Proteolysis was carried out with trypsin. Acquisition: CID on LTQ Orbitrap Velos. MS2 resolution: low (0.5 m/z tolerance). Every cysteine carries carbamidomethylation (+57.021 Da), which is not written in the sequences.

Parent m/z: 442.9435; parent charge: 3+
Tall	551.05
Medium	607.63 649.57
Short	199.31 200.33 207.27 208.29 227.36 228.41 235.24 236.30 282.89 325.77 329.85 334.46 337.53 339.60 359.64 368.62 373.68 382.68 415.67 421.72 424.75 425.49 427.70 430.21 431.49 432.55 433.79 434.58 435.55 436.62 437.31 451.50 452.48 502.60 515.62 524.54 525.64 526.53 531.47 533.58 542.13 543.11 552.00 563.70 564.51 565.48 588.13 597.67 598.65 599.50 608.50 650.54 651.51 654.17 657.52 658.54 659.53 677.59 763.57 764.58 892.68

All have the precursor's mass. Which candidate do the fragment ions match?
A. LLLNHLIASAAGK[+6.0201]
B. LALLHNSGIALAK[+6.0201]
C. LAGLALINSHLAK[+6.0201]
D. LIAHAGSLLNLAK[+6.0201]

Answer: D

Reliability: 0.99
Peak assignments: a2 (199.31), y2-NH3 (207.27), b2 (227.36), y6++ (339.60), y4 (451.50), y4 iso1 (452.48), y11-H2O++ (542.13), y11++ (551.05), y5 (564.51), y5 iso1 (565.48), y12++ (607.63), b8 (763.57)